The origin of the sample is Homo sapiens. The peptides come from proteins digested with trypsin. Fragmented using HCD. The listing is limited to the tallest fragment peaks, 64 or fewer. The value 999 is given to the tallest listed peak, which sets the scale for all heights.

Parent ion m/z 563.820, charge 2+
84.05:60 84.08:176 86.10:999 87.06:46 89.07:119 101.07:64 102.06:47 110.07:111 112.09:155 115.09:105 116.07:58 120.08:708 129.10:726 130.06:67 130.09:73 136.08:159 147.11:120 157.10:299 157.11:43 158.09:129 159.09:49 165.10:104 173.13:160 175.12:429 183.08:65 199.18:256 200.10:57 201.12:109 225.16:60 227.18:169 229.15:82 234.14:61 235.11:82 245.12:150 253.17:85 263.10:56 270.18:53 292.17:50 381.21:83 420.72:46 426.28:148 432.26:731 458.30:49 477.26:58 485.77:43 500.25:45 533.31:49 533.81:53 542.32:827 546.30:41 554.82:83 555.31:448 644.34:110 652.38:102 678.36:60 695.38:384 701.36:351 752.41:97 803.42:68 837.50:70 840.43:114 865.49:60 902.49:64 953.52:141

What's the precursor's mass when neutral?
Result 1125.625 Da; calc: (m/z − 1.00728) × 2.

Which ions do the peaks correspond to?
{"86.10": "L/I immonium", "112.09": "R-NH3 immonium", "129.10": "a1", "157.10": "b1", "157.11": "y1-H2O", "158.09": "y1-NH3", "173.13": "LS-CO internal", "175.12": "y1", "201.12": "LS internal", "245.12": "y2-NH3", "270.18": "b2", "420.72": "y8-NH3²⁺", "426.28": "b3", "432.26": "y4", "477.26": "y9-NH3²⁺", "485.77": "y9²⁺", "554.82": "parent-H2O²⁺", "555.31": "parent-NH3²⁺", "644.34": "y6", "678.36": "b6-NH3", "695.38": "b6", "701.36": "y7", "752.41": "b7", "837.50": "a8", "840.43": "y8-NH3", "865.49": "b8", "953.52": "y9-NH3"}

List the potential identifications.
[Carbamyl]-ILRGPDGLSR
Certainty: 0.99
Could also be: none

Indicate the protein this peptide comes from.
CUGBP Elav-like family member 1 (CELF1, Q92879), residues 139 to 148 (other genes whose proteins hold it: 1).

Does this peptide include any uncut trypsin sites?
1, namely after R3.

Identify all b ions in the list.
b1, b2, b3, b6, b7 and b8.